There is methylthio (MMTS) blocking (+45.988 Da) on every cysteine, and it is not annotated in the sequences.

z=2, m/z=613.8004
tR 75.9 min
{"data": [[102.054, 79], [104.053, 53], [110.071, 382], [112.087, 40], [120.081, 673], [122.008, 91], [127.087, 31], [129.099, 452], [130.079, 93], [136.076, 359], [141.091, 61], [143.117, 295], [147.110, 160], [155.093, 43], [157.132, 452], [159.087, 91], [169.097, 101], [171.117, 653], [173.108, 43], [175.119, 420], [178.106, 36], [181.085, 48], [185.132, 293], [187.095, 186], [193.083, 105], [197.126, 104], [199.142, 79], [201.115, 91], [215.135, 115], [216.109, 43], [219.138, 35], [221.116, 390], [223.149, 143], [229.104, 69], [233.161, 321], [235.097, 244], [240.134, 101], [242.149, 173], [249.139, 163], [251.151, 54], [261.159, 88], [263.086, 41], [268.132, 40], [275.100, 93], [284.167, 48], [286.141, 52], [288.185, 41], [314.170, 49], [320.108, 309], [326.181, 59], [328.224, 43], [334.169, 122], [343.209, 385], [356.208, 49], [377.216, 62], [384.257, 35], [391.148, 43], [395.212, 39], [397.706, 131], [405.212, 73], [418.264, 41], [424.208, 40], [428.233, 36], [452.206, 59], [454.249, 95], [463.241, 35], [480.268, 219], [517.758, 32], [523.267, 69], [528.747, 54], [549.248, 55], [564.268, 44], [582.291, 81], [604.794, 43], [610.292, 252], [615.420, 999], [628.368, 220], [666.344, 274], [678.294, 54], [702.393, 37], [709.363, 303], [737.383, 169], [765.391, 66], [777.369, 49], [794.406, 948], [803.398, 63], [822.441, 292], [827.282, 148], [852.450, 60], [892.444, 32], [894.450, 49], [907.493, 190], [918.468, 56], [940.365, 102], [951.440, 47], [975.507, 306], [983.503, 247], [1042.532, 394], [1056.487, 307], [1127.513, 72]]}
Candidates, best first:
* VACIGAWHPAR (high, 99%)
Modifications: only the fixed ones
Molecular formula: C54H83N17O12S2
Calculated monoisotopic mass: 1225.5849 Da
Mass error: +1.1 ppm
Order not fixed by the main ion series: P9-A10
Peak labels: 110.071 imm(H) | 112.087 imm(R-NH3) | 143.117 a2 | 175.119 y1 | 320.108 b3 | 326.181 y3-NH3 | 343.209 y3 | 391.148 internal-ACIG | 397.706 y7^2 | 428.233 internal-IGAW | 452.206 internal-GAWH | 454.249 y8^2 | 463.241 y4-NH3 | 480.268 y4 | 528.747 y9^2 | 564.268 y10^2 | 604.794 parent-H2O^2 | 666.344 y5 | 737.383 y6 | 794.406 y7 | 907.493 y8 | 1056.487 y9
Likely co-fragmented peptide: AIGYLVSGYQR [z=2] - 242.149 b3 | 405.212 b4 | 610.292 y5 | 709.363 y6 | 1042.532 y9

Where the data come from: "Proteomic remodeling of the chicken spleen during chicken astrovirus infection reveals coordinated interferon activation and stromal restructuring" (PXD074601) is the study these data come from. Species of origin: Gallus gallus. Experimental condition: strain: specific-pathogen-free White Leghorn; material: spleen; time: 4 days post-infection. Peptides were produced with trypsin as the protease. The instrument in this experiment was Q Exactive.